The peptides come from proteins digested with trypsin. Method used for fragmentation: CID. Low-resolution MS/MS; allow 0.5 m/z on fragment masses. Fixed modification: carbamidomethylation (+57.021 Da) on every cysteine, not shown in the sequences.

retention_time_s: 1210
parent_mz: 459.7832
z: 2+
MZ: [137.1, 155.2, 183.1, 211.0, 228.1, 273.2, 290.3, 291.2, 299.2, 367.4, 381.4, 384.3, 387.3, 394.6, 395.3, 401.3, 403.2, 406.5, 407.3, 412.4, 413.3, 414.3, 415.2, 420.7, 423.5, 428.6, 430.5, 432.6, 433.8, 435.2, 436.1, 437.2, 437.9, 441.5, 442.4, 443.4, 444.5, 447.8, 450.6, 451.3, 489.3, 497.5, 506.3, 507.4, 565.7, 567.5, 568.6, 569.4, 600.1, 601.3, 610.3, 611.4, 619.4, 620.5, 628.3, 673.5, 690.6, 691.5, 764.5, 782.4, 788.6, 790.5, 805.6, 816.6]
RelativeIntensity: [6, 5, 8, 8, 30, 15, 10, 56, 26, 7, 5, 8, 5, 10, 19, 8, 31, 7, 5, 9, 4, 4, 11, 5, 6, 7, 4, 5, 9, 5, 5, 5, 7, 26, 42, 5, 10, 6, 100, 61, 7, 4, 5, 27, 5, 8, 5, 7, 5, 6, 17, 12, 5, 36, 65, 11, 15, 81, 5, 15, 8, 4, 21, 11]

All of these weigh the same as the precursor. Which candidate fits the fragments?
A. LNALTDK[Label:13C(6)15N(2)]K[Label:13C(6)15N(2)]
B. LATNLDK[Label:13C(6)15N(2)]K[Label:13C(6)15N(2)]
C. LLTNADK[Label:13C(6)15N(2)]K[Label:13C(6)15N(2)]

Choice A (LNALTDK[Label:13C(6)15N(2)]K[Label:13C(6)15N(2)]).

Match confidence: 0.99
Interpreted peaks: 137.1 y1-H2O; 155.2 y1; 228.1 b2; 273.2 y2-H2O; 291.2 y2; 299.2 b3; 384.3 a4; 395.3 b4-NH3; 403.2 y7 2+; 412.4 b4; 450.6 precursor-H2O 2+; 489.3 y4-H2O; 507.4 y4; 610.3 b6-H2O; 620.5 y5; 628.3 b6; 673.5 y6-H2O; 691.5 y6; 764.5 b7; 805.6 y7